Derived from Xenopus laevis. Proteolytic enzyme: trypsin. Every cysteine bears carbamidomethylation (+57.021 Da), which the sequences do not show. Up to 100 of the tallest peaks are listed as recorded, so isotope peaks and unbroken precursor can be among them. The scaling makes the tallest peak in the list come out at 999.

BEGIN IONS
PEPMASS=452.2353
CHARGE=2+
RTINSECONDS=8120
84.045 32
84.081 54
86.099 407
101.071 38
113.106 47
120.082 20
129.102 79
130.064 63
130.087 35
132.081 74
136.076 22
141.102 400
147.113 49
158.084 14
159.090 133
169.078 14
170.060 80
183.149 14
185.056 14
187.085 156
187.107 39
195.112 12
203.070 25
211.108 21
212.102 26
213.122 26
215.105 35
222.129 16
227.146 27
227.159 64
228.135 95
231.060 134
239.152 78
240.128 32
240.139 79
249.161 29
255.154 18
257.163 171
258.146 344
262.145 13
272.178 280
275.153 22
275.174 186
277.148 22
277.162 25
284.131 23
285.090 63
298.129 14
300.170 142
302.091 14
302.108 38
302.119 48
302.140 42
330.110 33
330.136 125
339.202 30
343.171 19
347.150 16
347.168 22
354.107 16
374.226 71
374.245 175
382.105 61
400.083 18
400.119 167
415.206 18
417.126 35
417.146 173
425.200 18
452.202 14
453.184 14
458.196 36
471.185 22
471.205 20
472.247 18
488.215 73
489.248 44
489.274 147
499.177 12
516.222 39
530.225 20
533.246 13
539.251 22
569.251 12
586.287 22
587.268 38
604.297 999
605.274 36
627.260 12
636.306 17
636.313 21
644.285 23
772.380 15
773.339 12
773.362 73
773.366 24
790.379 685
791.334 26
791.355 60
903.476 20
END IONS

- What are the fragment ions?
  147.113 y1+, 275.174 y2+, 374.245 y3+, 489.274 y4+, 604.297 y5+, 790.379 y6+, 300.170 b2+, 415.206 b3+, 530.225 b4+, 129.102 y1-H2O+, 130.087 y1-NH3+, 257.163 y2-H2O+, 258.146 y2-NH3+, 472.247 y4-NH3+, 586.287 y5-H2O+, 587.268 y5-NH3+, 772.380 y6-H2O+, 773.339 y6-NH3+, 272.178 a2+, 903.476 precursor+, 187.107 internal-DV-CO, 203.070 internal-DD-CO, 215.105 internal-DV, 228.135 internal-VQ, 231.060 internal-DD, 302.119 internal-WD, 330.136 internal-DDV, 417.146 internal-WDD, 458.196 internal-DDVQ, 84.045 Imm-Q-NH3, 84.081 Imm-K-NH3, 86.099 Imm-L/I, 101.071 Imm-Q, 159.090 Imm-W

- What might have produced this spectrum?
  1. LWDDVQK | firm

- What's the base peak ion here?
  For m/z 604.297, the assignment is y5+: the last 5 residues (DDVQK), charge 1+.